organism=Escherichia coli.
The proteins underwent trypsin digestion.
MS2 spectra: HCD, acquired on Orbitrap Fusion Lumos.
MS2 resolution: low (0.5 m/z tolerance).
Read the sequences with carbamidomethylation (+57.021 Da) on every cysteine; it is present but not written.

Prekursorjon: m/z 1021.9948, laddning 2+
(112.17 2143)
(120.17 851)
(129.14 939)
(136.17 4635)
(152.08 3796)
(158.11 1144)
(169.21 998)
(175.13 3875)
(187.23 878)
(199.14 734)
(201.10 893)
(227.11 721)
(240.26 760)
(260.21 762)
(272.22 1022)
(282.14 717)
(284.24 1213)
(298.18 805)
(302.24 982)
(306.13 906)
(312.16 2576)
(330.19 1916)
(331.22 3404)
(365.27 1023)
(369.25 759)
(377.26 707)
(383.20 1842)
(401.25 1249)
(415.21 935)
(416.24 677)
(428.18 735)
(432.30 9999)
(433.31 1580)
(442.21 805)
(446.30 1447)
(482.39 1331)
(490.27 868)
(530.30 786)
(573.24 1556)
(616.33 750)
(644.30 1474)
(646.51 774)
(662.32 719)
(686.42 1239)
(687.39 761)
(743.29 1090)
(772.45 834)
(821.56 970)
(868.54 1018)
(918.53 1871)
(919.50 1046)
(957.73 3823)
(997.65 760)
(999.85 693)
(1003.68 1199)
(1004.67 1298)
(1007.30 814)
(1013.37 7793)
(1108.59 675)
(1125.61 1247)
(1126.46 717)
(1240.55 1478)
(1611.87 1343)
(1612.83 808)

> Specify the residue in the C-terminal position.
Arginine [R].

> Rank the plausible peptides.
EGLTVFRDQEFSSDLGSR [almost certain, 99%]

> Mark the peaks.
120.17 = Imm-F | 158.11 = y1-NH3 | 169.21 = b2-H2O | 175.13 = y1 | 187.23 = b2 | 272.22 = a3 | 282.14 = b3-H2O | 302.24 = y3-NH3 | 383.20 = b4-H2O | 401.25 = b4 | 415.21 = y4-NH3 | 432.30 = y4 | 433.31 = y4 M+1 | 482.39 = b5-H2O | 490.27 = y9-H2O(2+) | 530.30 = y5-NH3 | 616.33 = y6-H2O | 772.45 = y13(2+) | 868.54 = y8 | 918.53 = b8 | 919.50 = b8 M+1 | 957.73 = y17(2+) | 997.65 = y9 | 1013.37 = p-H2O(2+) | 1108.59 = y10-NH3 | 1125.61 = y10 | 1126.46 = y10 M+1 | 1240.55 = y11 | 1611.87 = b14 | 1612.83 = b14 M+1

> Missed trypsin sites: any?
Cleavage was missed after R7, for a total of 1.

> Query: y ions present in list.
y1, y4, y8, y9, y10, y11, y13 and y17.

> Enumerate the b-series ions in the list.
b2, b4, b8 and b14.

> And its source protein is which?
Aminopeptidase N (pepN, P04825), residues 320 to 337.